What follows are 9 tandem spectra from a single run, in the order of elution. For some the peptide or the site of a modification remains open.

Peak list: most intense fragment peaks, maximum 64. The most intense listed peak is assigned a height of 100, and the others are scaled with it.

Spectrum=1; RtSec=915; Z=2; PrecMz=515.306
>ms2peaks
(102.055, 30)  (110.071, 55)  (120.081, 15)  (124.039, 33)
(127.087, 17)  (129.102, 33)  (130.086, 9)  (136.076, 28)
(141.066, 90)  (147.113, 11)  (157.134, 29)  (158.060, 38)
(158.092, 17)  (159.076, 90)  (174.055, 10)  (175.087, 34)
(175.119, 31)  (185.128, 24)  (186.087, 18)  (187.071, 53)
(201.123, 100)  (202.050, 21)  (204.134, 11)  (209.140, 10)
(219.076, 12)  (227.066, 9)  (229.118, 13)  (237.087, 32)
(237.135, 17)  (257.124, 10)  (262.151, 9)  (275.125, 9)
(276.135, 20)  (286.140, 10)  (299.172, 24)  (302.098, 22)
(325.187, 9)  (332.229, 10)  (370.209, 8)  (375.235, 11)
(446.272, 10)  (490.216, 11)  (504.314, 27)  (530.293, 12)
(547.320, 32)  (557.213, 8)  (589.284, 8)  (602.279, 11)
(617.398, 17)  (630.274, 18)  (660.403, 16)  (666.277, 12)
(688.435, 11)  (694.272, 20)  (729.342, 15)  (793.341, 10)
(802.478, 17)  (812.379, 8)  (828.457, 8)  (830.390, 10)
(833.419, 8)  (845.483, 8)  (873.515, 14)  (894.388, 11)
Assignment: IANAITAK[+43.0058]GK (highly likely, 90%)
Labelled peaks: 129.10 y1-H2O | 130.09 y1-NH3 | 147.11 y1 | 157.13 a2 | 185.13 b2 | 204.13 y2 | 299.17 b3 | 370.21 b4 | 375.24 y3 | 446.27 y4 | 530.29 y5-NH3 | 547.32 y5 | 660.40 y6 | 828.46 y8-NH3 | 845.48 y8

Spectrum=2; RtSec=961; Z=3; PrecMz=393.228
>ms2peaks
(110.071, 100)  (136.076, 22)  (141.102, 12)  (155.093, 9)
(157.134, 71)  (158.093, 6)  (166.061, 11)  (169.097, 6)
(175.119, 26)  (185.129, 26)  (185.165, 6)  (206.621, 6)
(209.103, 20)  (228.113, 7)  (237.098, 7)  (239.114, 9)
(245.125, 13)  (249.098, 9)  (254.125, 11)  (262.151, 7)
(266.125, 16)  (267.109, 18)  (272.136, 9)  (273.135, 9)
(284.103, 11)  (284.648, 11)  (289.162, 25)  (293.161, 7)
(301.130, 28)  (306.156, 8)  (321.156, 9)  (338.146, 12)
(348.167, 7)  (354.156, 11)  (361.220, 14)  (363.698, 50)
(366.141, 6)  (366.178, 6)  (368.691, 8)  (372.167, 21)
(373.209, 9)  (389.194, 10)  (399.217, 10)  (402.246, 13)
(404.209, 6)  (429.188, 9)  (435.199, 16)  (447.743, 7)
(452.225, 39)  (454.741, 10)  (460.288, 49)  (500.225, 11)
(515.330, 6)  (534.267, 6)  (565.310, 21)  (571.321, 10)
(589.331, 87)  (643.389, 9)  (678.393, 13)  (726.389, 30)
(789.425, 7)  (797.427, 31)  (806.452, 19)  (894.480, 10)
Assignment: ALVPAHEVVSR (almost certain, 99%)
Labelled peaks: 110.07 imm. H | 141.10 int(PA-CO) | 157.13 a2 | 158.09 y1-NH3 | 169.10 int(PA) | 175.12 y1 | 185.13 b2 | 209.10 int(AH) | 239.11 int(HE-CO) | 245.13 y2-NH3 | 249.10 int(HE-H2O) | 262.15 y2 | 267.11 int(HE) | 306.16 int(PAH) | 338.15 int(AHE) | 348.17 int(HEV-H2O) | 361.22 y3 | 363.70 y6(2+) | 366.18 int(HEV) | 399.22 y7(2+) | 435.20 int(PAHE) | 447.74 y8(2+) | 460.29 y4 | 534.27 int(PAHEV) | 571.32 y5-H2O | 589.33 y5 | 726.39 y6 | 797.43 y7 | 894.48 y8

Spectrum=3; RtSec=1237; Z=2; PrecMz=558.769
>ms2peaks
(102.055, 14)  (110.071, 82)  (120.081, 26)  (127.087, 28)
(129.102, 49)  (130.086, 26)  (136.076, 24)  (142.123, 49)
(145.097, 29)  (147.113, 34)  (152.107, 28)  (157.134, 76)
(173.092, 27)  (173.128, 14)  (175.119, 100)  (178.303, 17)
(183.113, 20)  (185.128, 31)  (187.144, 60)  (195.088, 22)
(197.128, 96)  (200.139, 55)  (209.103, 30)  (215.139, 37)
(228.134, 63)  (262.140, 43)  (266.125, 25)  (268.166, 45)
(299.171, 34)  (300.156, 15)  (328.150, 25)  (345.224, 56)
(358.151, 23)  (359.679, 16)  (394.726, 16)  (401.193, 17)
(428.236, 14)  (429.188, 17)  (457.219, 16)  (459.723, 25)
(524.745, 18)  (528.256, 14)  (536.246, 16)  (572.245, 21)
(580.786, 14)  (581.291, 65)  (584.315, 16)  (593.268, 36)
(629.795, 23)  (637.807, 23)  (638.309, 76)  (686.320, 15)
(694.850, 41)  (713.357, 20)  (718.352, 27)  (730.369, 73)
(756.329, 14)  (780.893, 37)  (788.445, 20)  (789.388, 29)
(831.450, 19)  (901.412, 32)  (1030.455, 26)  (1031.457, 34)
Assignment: [+27.9949]-DAIAHGYVDK (more likely than not, 70%)
Labelled peaks: 110.07 imm. H | 129.10 y1-H2O | 130.09 y1-NH3 | 136.08 imm. Y | 147.11 y1 | 262.14 y2 | 266.13 int(AHG) | 300.16 a3 | 328.15 b3 | 358.15 int(HGY) | 359.68 y6(2+) | 429.19 int(AHGY) | 457.22 int(HGYV) | 536.25 b5 | 581.29 y5 | 593.27 b6 | 718.35 y6 | 756.33 b7 | 789.39 y7

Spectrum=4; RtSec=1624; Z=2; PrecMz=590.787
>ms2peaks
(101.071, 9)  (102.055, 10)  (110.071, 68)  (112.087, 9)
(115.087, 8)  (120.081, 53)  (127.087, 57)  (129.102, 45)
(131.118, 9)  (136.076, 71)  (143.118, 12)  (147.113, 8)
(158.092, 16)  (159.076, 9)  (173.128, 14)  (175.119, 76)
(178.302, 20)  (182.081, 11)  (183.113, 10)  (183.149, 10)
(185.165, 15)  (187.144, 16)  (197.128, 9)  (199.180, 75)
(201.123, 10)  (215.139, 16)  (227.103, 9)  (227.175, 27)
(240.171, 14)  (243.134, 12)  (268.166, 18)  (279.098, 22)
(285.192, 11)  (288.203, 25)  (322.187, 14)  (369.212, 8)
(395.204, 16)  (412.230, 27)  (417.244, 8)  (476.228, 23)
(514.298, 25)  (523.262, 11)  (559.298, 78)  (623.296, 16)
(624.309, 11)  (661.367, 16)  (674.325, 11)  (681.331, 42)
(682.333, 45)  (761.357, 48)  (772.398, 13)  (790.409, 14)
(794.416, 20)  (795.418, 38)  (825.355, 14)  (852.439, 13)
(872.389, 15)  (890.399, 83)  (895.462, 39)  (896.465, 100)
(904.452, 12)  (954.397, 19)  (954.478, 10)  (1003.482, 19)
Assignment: ILESDFP[+15.9949]GMR (about even, 55%) / ILESDFPGM[+15.9949]R (less likely, 25%)
Positional isomers that this scan does not fully resolve.
Labelled peaks under the best match: 102.06 imm. E | 112.09 imm. R-NH3 | 120.08 imm. F | 158.09 y1-NH3 | 175.12 y1 | 199.18 a2 | 227.18 b2 | 476.23 y4 | 623.30 y5 | 825.36 y7 | 954.40 y8

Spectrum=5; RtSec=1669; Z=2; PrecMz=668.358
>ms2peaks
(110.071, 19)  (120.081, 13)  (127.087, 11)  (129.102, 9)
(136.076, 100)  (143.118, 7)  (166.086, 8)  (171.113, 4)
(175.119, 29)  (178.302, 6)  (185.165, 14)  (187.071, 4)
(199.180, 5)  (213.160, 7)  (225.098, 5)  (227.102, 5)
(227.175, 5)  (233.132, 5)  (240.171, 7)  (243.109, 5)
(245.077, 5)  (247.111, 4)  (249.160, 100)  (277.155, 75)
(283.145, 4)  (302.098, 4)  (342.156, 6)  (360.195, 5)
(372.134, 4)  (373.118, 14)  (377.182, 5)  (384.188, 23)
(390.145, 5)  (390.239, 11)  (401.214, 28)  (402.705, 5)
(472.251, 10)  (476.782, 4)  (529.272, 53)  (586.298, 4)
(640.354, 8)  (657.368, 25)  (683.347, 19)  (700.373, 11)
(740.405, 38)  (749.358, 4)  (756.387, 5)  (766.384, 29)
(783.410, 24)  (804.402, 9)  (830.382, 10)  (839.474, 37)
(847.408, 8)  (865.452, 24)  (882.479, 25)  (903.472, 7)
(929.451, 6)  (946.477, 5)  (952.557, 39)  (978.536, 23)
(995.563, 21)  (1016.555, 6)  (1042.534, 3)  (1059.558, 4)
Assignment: YLLVM[+15.9949]K[+43.0058]GAPER (highly likely, 90%)
Labelled peaks: 136.08 imm. Y | 175.12 y1 | 185.17 int(LV-CO) | 199.18 int(LL-CO) | 213.16 int(LV) | 227.10 int(PE) | 227.18 int(LL) | 247.11 int(VM[+15.9949]) | 249.16 a2 | 277.16 b2 | 360.20 int(LVM[+15.9949]) | 384.19 y3-NH3 | 390.24 b3 | 401.21 y3 | 472.25 y4 | 529.27 y5 | 683.35 y6-NH3 | 700.37 y6 | 783.41 y7-CH4SO | 830.38 y7-NH3 | 847.41 y7 | 882.48 y8-CH4SO | 929.45 y8-NH3 | 946.48 y8 | 995.56 y9-CH4SO | 1042.53 y9-NH3 | 1059.56 y9

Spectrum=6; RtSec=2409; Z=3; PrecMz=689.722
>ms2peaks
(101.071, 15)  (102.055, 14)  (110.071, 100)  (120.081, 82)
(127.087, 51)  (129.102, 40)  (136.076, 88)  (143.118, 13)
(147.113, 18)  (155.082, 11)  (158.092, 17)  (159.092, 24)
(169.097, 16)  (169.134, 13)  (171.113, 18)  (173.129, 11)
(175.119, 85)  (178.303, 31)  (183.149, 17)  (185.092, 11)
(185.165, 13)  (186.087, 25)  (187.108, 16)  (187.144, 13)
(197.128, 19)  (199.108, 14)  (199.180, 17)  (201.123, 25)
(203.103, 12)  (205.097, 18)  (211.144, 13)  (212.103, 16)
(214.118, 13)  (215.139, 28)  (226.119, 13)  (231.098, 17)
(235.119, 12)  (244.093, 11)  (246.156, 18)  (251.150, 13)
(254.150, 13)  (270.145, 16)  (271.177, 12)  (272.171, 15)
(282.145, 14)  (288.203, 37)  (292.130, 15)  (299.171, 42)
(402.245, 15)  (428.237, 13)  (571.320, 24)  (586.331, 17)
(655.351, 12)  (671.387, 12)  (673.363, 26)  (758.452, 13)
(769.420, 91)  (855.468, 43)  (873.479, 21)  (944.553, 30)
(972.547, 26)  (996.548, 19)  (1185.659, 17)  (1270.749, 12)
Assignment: RITSGASLSVVNLPTPVEAR (almost certain, 99%)
Labelled peaks: 102.06 imm. E | 127.09 b2-NH3(2+) | 158.09 y1-NH3 | 175.12 y1 | 246.16 y2 | 428.24 b9-H2O(2+) | 571.32 y5 | 586.33 b6 | 655.35 b7-H2O | 673.36 b7 | 769.42 y7 | 855.47 b9-H2O | 873.48 b9 | 944.55 a10 | 972.55 b10 | 996.55 y9 | 1185.66 b12

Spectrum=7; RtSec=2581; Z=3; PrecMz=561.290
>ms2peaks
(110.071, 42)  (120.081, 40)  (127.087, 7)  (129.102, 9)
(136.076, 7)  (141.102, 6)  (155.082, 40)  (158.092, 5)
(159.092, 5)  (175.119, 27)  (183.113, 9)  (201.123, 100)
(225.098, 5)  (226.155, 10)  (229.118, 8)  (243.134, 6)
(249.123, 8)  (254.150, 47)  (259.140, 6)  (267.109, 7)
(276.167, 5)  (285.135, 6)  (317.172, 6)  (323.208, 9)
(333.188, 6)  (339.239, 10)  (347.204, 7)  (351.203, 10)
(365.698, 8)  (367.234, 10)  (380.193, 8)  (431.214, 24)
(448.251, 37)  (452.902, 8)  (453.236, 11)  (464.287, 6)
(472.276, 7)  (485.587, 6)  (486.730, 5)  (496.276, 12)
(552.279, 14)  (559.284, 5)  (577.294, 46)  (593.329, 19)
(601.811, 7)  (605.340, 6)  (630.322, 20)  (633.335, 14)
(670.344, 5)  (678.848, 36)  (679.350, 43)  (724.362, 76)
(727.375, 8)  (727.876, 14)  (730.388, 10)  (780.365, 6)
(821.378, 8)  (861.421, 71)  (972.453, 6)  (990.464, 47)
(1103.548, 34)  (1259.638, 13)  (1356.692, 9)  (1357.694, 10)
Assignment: DLPPGVLEHFETATR (almost certain, 99%)
Labelled peaks: 110.07 imm. H | 120.08 imm. F | 127.09 int(PG-CO) | 155.08 int(PG) | 158.09 y1-NH3 | 175.12 y1 | 201.12 a2 | 229.12 b2 | 243.13 int(LE) | 254.15 int(PGV) | 259.14 y2-NH3 | 267.11 int(EH) | 276.17 y2 | 285.14 int(HF) | 347.20 y3 | 351.20 int(PPGV) | 367.23 int(PGVL) | 380.19 int(LEH) | 431.21 y7(2+) | 448.25 y4 | 452.90 y12(3+) | 453.24 y12(3+) M+1 | 464.29 int(PPGVL) | 486.73 y8-H2O(2+) | 496.28 int(PGVLE) | 552.28 y9(2+) | 559.28 y5-H2O | 577.29 y5 | 593.33 int(PPGVLE) | 601.81 y10(2+) | 630.32 y11(2+) | 633.34 int(PGVLEH) | 678.85 y12(2+) | 679.35 y12(2+) M+1 | 724.36 y6 | 727.38 y13(2+) | 727.88 y13(2+) M+1 | 861.42 y7 | 972.45 y8-H2O | 990.46 y8 | 1103.55 y9 | 1259.64 y11 | 1356.69 y12 | 1357.69 y12 M+1

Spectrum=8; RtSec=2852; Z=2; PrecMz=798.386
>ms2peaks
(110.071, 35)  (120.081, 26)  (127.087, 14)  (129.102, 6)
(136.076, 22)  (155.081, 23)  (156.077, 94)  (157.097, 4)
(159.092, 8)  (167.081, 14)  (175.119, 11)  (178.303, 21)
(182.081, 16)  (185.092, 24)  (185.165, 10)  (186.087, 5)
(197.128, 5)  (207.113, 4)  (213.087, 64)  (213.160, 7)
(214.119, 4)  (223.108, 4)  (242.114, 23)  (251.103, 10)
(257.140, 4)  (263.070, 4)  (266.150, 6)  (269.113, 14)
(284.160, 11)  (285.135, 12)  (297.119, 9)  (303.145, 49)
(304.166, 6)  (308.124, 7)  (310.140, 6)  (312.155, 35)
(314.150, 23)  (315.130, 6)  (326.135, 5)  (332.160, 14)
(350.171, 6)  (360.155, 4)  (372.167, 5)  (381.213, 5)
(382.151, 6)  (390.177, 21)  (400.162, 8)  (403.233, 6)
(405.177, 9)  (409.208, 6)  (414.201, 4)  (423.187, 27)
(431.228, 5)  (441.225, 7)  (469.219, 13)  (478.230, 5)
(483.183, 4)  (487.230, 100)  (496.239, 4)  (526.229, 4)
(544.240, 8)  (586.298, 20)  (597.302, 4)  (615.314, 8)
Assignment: VIEGQADM[+15.9949]SILPGSY (more likely than not, 70%)
Labelled peaks: 136.08 imm. Y | 182.08 y1 | 185.17 a2 | 213.16 b2 | 251.10 y2-H2O | 269.11 y2 | 308.12 y3-H2O | 326.14 y3 | 381.21 b4-H2O | 405.18 y4-H2O | 423.19 y4

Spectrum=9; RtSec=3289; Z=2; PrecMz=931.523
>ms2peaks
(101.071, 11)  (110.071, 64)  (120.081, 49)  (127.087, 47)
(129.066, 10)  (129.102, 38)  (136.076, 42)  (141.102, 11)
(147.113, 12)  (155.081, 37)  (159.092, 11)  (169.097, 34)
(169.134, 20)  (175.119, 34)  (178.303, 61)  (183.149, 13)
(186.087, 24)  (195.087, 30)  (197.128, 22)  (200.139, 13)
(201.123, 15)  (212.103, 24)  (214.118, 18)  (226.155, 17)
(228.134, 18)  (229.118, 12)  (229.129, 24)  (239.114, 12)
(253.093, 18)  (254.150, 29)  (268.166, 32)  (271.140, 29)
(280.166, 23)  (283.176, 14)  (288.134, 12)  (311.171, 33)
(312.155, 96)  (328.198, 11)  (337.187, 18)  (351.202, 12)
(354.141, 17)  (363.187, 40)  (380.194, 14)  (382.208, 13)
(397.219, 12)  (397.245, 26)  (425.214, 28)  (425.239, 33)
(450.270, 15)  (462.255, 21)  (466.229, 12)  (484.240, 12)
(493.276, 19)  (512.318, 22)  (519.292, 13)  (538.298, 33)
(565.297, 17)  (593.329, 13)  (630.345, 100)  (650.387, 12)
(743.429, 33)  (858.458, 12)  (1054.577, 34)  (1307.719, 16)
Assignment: K[+43.0058]GVNLPGVPVDLPAVSEK (highly likely, 90%)
Labelled peaks: 129.10 y1-H2O | 147.11 y1 | 212.10 b2-NH3 | 229.13 b2 | 254.15 int(PGV) | 268.17 int(LPG) | 271.14 int(GVN) | 311.17 b3-NH3 | 312.16 int(PVD) | 328.20 b3 | 351.20 int(PGVP) | 363.19 y3 | 382.21 int(NLPG) | 425.21 b4-NH3 | 425.24 int(PVDL) | 450.27 int(PGVPV) | 462.26 y4 | 484.24 int(PAVSE) | 538.30 b5-NH3 | 565.30 int(PGVPVD) | 593.33 int(PVDLPA) | 630.35 y6 | 743.43 y7 | 858.46 y8 | 1054.58 y10 | 1307.72 y13

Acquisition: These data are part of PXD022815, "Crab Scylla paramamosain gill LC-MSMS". The origin of the sample is Scylla paramamosain. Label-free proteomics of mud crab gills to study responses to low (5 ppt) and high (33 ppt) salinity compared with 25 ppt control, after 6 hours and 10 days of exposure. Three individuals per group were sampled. The enzyme used for digestion was trypsin. Instrument = Orbitrap Fusion Lumos; fragmentation = HCD.